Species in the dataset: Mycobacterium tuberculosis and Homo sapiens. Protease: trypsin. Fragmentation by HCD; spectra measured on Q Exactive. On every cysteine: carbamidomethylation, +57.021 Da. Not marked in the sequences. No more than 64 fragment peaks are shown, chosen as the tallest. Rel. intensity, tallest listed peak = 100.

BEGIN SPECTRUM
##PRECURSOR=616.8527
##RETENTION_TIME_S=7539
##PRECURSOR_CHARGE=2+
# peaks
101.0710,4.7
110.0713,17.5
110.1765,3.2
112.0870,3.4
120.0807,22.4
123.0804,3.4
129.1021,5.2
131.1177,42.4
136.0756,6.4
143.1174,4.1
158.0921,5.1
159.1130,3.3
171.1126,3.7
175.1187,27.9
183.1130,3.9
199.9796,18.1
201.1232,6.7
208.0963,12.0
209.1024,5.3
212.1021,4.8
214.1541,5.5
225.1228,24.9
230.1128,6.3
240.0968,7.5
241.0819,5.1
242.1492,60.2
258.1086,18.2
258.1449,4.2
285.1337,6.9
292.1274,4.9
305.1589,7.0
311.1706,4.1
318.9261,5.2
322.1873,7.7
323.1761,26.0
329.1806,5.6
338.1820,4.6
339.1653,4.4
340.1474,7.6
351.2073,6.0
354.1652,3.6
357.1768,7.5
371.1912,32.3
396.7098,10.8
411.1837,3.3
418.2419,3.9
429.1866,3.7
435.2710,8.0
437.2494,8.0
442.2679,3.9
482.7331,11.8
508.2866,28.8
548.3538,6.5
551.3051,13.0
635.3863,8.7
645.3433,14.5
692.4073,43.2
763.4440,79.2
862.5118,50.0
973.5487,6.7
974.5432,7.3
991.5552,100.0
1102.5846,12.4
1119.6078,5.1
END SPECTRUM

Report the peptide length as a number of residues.
11 residues in total.

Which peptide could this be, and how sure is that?
- IQEVAGSLIFR	confident

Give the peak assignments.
{"175.1187": "y(1)", "322.1873": "y(2)", "435.2710": "y(3)", "548.3538": "y(4)", "635.3863": "y(5)", "692.4073": "y(6)", "763.4440": "y(7)", "862.5118": "y(8)", "991.5552": "y(9)", "1119.6078": "y(10)", "242.1492": "b(2)", "371.1912": "b(3)", "158.0921": "y(1)-NH3", "305.1589": "y(2)-NH3", "418.2419": "y(3)-NH3", "973.5487": "y(9)-H2O", "1102.5846": "y(10)-NH3", "551.3051": "y(10)-H2O++", "225.1228": "b(2)-NH3", "354.1652": "b(3)-NH3", "214.1541": "a(2)", "143.1174": "int(VA-CO)", "171.1126": "int(VA)", "183.1130": "int(SL-H2O)", "201.1232": "int(SL)", "230.1128": "int(QE-CO)", "240.0968": "int(QE-H2O)", "258.1086": "int(QE)", "258.1449": "int(GSL)", "329.1806": "int(AGSL)", "339.1653": "int(QEV-H2O)", "357.1768": "int(QEV)", "101.0710": "imm Q", "112.0870": "imm R-NH3", "120.0807": "imm F"}

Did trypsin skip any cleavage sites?
No missed cleavages.

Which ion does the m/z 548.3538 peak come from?
The m/z 548.3538 peak is y(4), meaning the last 4 residues (LIFR), charge 1+.